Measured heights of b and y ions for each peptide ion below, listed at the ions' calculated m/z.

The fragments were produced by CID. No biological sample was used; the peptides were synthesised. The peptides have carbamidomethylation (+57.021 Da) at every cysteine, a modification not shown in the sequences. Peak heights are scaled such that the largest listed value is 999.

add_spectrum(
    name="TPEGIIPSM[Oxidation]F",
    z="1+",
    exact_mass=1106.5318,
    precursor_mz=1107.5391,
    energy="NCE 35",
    peak_list=[(313.122,12,"y2"),(328.150,4,"b3"),(385.172,33,"b4"),(400.154,27,"y3"),(497.206,969,"y4"),(498.256,248,"b5"),(610.291,269,"y5"),(611.340,999,"b6"),(708.393,20,"b7"),(723.375,7,"y6"),(780.396,50,"y7"),(795.425,45,"b8"),(909.439,42,"y8"),(942.460,164,"b9"),(1006.491,33,"y9")]
)

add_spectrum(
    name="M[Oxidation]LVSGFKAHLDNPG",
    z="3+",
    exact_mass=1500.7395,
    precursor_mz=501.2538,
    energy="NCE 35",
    peak_list=[(173.092,282,"y2"),(261.127,128,"b2"),(287.135,35,"y3"),(326.656,15,"y6++"),(360.195,121,"b3"),(362.175,26,"y7++"),(390.210,19,"b7++"),(402.162,32,"y4"),(425.728,4,"b8++"),(426.222,82,"y8++"),(447.227,34,"b4"),(494.258,61,"b9++"),(504.249,1,"b5"),(515.246,12,"y5"),(528.267,39,"y10++"),(550.800,36,"b10++"),(571.783,247,"y11++"),(608.313,129,"b11++"),(621.317,423,"y12++"),(651.317,89,"b6"),(652.305,41,"y6"),(665.335,999,"b12++"),(677.859,75,"y13++"),(713.861,8,"b13++"),(723.342,41,"y7"),(779.412,7,"b7"),(851.437,6,"y8"),(987.508,4,"b9")]
)

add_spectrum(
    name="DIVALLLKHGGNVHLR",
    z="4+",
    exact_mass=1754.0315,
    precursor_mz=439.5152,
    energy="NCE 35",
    peak_list=[(142.425,18,"y3+++"),(175.119,22,"y1"),(175.448,22,"y4+++"),(213.135,48,"y3++"),(213.463,48,"y5+++"),(229.118,999,"b2"),(232.470,4,"y6+++"),(251.477,6,"y7+++"),(288.203,43,"y2"),(297.163,154,"y8+++"),(319.690,10,"y5++"),(328.187,202,"b3"),(335.215,10,"b9+++"),(348.201,23,"y6++"),(354.222,43,"b10+++"),(373.229,20,"b11+++"),(376.712,99,"y7++"),(377.556,197,"y10+++"),(399.224,68,"b4"),(411.243,355,"b12+++"),(415.251,367,"y11+++"),(425.262,273,"y3"),(433.789,4,"b8++"),(444.266,8,"b13+++"),(445.241,204,"y8++"),(476.625,32,"y13+++"),(489.953,47,"b14+++"),(502.319,64,"b9++"),(509.289,205,"y9++"),(509.647,205,"y14+++"),(512.308,61,"b5"),(524.330,63,"y4"),(527.647,65,"b15+++"),(547.342,40,"y15+++"),(559.340,34,"b11++"),(565.831,382,"y10++"),(616.362,43,"b12++"),(622.373,474,"y11++"),(625.392,35,"b6"),(638.373,48,"y5"),(665.896,12,"b13++"),(678.915,424,"y12++"),(695.395,21,"y6"),(714.433,71,"y13++"),(734.425,5,"b14++"),(738.476,40,"b7"),(752.416,38,"y7"),(820.510,1,"y15++"),(866.571,3,"b8"),(889.475,16,"y8"),(1003.630,2,"b9"),(1017.570,1,"y9"),(1060.651,1,"b10")]
)

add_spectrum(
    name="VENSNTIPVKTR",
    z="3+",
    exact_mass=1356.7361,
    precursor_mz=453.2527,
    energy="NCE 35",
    peak_list=[(175.119,1,"y1"),(229.118,134,"b2"),(252.169,1,"y4++"),(276.167,2,"y2"),(300.695,72,"y5++"),(343.161,12,"b3"),(357.237,12,"y6++"),(404.262,7,"y3"),(407.761,13,"y7++"),(430.193,7,"b4"),(464.782,23,"y8++"),(503.330,2,"y4"),(508.298,79,"y9++"),(541.796,2,"b10++"),(544.236,4,"b5"),(565.320,999,"y10++"),(592.320,1,"b11++"),(600.383,98,"y5"),(629.841,219,"y11++"),(645.284,30,"b6"),(713.467,3,"y6"),(758.368,3,"b7"),(814.515,2,"y7"),(855.421,1,"b8")]
)

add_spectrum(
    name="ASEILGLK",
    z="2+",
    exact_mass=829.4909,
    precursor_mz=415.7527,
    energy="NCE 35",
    peak_list=[(147.113,39,"y1"),(159.076,253,"b2"),(260.197,23,"y2"),(272.197,1,"y5++"),(288.119,77,"b3"),(317.218,352,"y3"),(336.718,50,"y6++"),(380.234,108,"y7++"),(401.203,105,"b4"),(430.302,230,"y4"),(514.287,149,"b5"),(543.386,427,"y5"),(571.309,19,"b6"),(672.429,999,"y6"),(684.393,78,"b7"),(759.461,147,"y7")]
)

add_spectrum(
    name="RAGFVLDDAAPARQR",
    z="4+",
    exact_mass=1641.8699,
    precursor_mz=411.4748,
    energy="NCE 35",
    peak_list=[(143.087,4,"b3++"),(152.092,1,"y2++"),(153.764,1,"y3+++"),(175.119,22,"y1"),(177.443,2,"y4+++"),(209.794,3,"y5+++"),(216.621,1,"b4++"),(228.146,7,"b2"),(230.143,12,"y3++"),(233.473,5,"y6+++"),(257.152,3,"y7+++"),(266.156,97,"b5++"),(285.167,11,"b3"),(295.495,30,"y8+++"),(303.178,8,"y2"),(314.188,49,"y5++"),(322.698,387,"b6++"),(333.837,377,"y9+++"),(349.706,171,"y6++"),(371.532,999,"y10+++"),(380.211,128,"b7++"),(385.225,184,"y7++"),(404.555,3,"y11+++"),(432.235,238,"b4"),(437.725,53,"b8++"),(442.738,485,"y8++"),(447.574,4,"b13+++"),(453.577,5,"y12+++"),(459.279,14,"y3"),(472.585,9,"y13+++"),(473.243,82,"b9++"),(490.260,12,"b14+++"),(508.762,27,"b10++"),(530.316,28,"y4"),(531.304,951,"b5"),(556.794,510,"y10++"),(557.288,354,"b11++"),(606.328,10,"y11++"),(644.388,122,"b6"),(679.862,1,"y12++"),(698.406,1,"y6"),(708.373,1,"y13++"),(759.415,8,"b7"),(769.443,1,"y7"),(874.442,3,"b8"),(884.470,1,"y8"),(945.479,1,"b9")]
)

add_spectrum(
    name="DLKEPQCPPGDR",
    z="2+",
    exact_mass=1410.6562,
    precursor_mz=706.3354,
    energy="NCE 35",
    peak_list=[(229.118,6,"b2"),(290.146,2,"y2"),(347.167,5,"y3"),(351.155,2,"y6++"),(356.187,1,"b6++"),(357.213,54,"b3"),(415.185,3,"y7++"),(436.203,1,"b7++"),(444.220,29,"y4"),(463.711,30,"y8++"),(484.729,1,"b8++"),(486.256,319,"b4"),(528.232,5,"y9++"),(533.255,1,"b9++"),(541.273,188,"y5"),(583.309,20,"b5"),(592.280,194,"y10++"),(619.280,3,"b11++"),(648.822,430,"y11++"),(701.304,10,"y6"),(711.367,1,"b6"),(829.362,15,"y7"),(871.398,70,"b7"),(926.415,999,"y8"),(968.451,5,"b8"),(1055.458,233,"y9"),(1065.503,4,"b9"),(1122.525,8,"b10"),(1183.552,11,"y10"),(1237.552,42,"b11")]
)

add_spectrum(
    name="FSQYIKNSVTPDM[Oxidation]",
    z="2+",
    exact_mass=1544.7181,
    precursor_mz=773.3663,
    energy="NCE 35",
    peak_list=[(235.108,2,"b2"),(281.080,43,"y2"),(363.166,17,"b3"),(378.133,675,"y3"),(384.208,1,"b6++"),(441.229,1,"b7++"),(454.213,1,"y8++"),(479.181,384,"y4"),(526.230,40,"b4"),(534.280,1,"b9++"),(578.249,13,"y5"),(584.803,11,"b10++"),(592.287,2,"y10++"),(633.330,5,"b11++"),(639.314,124,"b5"),(656.316,24,"y11++"),(665.281,18,"y6"),(690.843,51,"b12++"),(699.832,7,"y12++"),(779.324,9,"y7"),(881.452,23,"b7"),(907.419,202,"y8"),(968.484,30,"b8"),(1020.503,85,"y9"),(1067.552,395,"b9"),(1168.600,999,"b10"),(1183.566,47,"y10"),(1265.652,3,"b11"),(1311.625,2,"y11"),(1380.679,20,"b12"),(1398.657,1,"y12")]
)